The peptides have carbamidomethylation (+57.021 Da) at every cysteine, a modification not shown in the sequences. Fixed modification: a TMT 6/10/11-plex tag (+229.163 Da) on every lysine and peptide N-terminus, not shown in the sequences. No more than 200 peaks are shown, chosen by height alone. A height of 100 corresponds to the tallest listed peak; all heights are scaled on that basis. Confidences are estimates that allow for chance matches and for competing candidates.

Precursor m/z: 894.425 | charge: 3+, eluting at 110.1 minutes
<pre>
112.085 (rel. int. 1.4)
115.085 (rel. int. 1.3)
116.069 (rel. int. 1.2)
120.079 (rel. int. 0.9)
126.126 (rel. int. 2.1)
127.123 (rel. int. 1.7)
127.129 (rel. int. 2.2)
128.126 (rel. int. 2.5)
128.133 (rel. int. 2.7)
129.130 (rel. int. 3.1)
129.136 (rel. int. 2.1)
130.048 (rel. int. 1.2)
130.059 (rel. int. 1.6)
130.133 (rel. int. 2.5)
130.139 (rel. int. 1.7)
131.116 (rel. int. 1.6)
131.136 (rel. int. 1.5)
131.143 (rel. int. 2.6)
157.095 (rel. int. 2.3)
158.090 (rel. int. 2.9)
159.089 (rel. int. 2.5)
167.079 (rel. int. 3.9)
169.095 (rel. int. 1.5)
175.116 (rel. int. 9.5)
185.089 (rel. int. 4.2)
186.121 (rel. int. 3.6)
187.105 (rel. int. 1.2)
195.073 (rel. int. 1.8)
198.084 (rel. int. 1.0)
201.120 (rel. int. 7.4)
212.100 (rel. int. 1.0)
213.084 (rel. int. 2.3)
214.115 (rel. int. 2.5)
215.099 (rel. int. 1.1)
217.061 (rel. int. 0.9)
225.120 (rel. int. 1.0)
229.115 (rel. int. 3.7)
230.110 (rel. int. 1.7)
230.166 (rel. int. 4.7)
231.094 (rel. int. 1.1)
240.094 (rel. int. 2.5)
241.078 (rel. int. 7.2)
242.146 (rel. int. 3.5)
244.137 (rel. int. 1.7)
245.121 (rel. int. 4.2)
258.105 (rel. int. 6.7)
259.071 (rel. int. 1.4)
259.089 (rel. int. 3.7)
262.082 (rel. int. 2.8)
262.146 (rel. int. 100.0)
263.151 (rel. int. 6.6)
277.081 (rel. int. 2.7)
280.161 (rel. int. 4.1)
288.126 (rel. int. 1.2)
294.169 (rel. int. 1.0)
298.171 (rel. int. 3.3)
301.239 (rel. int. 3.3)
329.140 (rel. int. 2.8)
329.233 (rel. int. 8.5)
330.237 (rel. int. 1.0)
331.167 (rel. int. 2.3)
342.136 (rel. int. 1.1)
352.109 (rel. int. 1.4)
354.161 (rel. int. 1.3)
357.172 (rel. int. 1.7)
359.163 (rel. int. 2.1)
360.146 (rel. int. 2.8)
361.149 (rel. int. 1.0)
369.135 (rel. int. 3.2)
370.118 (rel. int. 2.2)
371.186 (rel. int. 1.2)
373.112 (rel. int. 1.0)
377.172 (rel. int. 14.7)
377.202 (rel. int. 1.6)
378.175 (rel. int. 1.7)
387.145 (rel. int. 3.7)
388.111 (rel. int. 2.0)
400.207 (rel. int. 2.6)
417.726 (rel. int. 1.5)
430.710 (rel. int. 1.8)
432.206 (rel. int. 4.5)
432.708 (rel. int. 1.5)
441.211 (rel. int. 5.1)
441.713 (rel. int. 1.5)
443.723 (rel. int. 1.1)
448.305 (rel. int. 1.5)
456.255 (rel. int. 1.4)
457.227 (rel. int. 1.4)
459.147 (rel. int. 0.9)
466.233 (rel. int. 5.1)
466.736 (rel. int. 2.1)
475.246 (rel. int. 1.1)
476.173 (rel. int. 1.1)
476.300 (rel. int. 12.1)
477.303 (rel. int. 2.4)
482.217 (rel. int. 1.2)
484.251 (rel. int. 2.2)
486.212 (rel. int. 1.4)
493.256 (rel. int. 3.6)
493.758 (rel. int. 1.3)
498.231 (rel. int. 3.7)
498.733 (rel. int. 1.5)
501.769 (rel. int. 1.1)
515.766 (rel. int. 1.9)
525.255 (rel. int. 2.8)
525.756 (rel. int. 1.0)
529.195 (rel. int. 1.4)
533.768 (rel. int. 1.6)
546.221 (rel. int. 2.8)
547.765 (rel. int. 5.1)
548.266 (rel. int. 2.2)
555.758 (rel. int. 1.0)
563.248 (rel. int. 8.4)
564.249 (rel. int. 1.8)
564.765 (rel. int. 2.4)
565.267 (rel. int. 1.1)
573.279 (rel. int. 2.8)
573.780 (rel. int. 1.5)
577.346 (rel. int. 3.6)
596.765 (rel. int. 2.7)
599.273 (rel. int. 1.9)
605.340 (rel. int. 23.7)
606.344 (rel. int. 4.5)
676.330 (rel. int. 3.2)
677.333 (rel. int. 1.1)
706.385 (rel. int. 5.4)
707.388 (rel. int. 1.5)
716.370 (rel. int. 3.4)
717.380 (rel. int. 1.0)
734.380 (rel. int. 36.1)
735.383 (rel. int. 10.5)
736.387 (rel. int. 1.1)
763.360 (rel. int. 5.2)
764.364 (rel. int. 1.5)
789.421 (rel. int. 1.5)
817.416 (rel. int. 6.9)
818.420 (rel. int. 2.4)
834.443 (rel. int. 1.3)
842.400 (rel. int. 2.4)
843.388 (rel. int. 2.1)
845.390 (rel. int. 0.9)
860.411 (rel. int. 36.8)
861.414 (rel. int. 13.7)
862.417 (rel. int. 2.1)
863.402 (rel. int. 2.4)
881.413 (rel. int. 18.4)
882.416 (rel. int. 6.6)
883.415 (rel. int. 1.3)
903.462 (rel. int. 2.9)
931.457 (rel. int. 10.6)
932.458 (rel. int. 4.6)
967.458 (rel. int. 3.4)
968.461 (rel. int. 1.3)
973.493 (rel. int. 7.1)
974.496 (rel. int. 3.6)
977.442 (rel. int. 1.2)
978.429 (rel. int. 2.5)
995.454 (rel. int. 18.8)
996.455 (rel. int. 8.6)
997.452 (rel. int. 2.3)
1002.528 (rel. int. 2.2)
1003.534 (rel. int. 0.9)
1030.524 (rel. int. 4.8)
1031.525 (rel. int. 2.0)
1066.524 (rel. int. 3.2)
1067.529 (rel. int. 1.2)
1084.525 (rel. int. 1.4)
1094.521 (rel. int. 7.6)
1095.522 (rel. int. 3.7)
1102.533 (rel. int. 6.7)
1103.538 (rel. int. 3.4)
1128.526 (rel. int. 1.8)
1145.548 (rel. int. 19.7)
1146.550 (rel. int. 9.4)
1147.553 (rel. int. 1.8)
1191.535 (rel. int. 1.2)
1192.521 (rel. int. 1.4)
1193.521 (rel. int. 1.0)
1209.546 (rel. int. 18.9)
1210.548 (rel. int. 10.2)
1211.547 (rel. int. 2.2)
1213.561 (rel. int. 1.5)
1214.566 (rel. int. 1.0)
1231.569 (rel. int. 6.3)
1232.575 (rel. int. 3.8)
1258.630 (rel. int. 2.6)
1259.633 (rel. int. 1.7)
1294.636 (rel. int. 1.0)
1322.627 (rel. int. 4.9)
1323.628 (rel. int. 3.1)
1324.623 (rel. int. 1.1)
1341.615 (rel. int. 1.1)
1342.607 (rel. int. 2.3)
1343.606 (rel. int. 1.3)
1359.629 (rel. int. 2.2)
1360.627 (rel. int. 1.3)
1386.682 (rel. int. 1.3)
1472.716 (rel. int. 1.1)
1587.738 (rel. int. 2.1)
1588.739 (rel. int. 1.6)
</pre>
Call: VFEEM[Oxidation]NVDLQEELPSLWN[Deamidated]SR
Confidence: 99%
Not ruled out: nothing close
Formula: C115[13C]4H182N27[15N]O40S | Share of listed intensity explained: 86% | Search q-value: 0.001 | From protein: Myc box-dependent-interacting protein 1 (Bin1, O08539) | Species: Mus musculus | Neutral mass: 2680.253 Da | Order not fixed by the main ion series: none
Explained peaks:
112.085	imm(R-NH3)
120.079	imm(F)
126.126	tag reporter
127.123	tag reporter
127.129	tag reporter
128.126	tag reporter
128.133	tag reporter
129.130	tag reporter
129.136	tag reporter
130.133	tag reporter
130.139	tag reporter
131.136	tag reporter
131.143	tag reporter
157.095	internal PS-CO
158.090	y1-NH3
159.089	imm(W)
167.079	internal PS-H2O
175.116	y1
185.089	internal PS
186.121	internal NV-CO
187.105	internal VD-CO
201.120	internal SL
214.115	internal NV
215.099	internal VD
229.115	internal DL
230.110	internal QE-CO
230.166	cleaved tag
231.094	internal EE-CO
240.094	internal QE-H2O
241.078	internal EE-H2O
242.146	internal LQ
244.137	y2-H2O
245.121	y2-NH3
258.105	internal QE
259.071	internal EM[Oxidation]-H2O
259.089	internal EE
262.082	internal M[Oxidation]N
262.146	y2
263.151	y2 13C
277.081	internal EM[Oxidation]
280.161	internal LPS-H2O
298.171	internal LPS
301.239	a1
329.140	internal NVD
329.233	b1
330.237	b1 13C
357.172	internal DLQ
359.163	y3-H2O
360.146	y3-NH3
361.149	internal M[Oxidation]NV
369.135	internal QEE-H2O
371.186	internal LQE
377.172	y3
378.175	y3 13C
387.145	internal QEE
430.710	y7++
448.305	a2
476.173	internal M[Oxidation]NVD
476.300	b2
477.303	b2 13C
484.251	internal PSLW
486.212	internal DLQE
546.221	y4-NH3
563.248	y4
564.249	y4 13C
577.346	a3
599.273	internal PSLWN[Deamidated]
605.340	b3
606.344	b3 13C
676.330	y5
677.333	y5 13C
706.385	a4
707.388	a4 13C
716.370	b4-H2O
717.380	b4-H2O 13C
734.380	b4
735.383	b4 13C
736.387	b4 13C2
763.360	y6
764.364	y6 13C
817.416	b5-CH4SO
818.420	b5-CH4SO 13C
842.400	y7-H2O
843.388	y7-NH3
860.411	y7
861.414	y7 13C
862.417	y7 13C2
863.402	b5-H2O
881.413	b5
882.416	b5 13C
883.415	b5 13C2
931.457	b6-CH4SO
932.458	b6-CH4SO 13C
967.458	a6
968.461	a6 13C
973.493	y8
974.496	y8 13C
977.442	b6-H2O
978.429	b6-NH3
995.454	b6
996.455	b6 13C
997.452	b6 13C2
1030.524	b7-CH4SO
1031.525	b7-CH4SO 13C
1066.524	a7
1067.529	a7 13C
1084.525	y9-H2O
1094.521	b7
1095.522	b7 13C
1102.533	y9
1103.538	y9 13C
1145.548	b8-CH4SO
1146.550	b8-CH4SO 13C
1147.553	b8-CH4SO 13C2
1191.535	b8-H2O
1192.521	b8-NH3
1193.521	b8-NH3 13C
1209.546	b8
1210.548	b8 13C
1211.547	b8 13C2
1213.561	y10-H2O
1214.566	y10-H2O 13C
1231.569	y10
1232.575	y10 13C
1258.630	b9-CH4SO
1259.633	b9-CH4SO 13C
1294.636	a9
1322.627	b9
1323.628	b9 13C
1324.623	b9 13C2
1341.615	y11-H2O
1342.607	y11-NH3
1343.606	y11-NH3 13C
1359.629	y11
1360.627	y11 13C
1386.682	b10-CH4SO
1472.716	y12
1587.738	y13
1588.739	y13 13C

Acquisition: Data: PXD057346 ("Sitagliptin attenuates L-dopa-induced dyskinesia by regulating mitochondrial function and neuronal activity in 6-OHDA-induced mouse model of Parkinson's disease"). Sample origin: Mus musculus. Recorded for this sample: run type: fraction series; material: striatum; mixed conditions: vehicle + L-dopa and sitagliptin + L-dopa; fraction: fraction 11. The protease used was trypsin. Spectra were recorded on Orbitrap Exploris 240 using HCD fragmentation.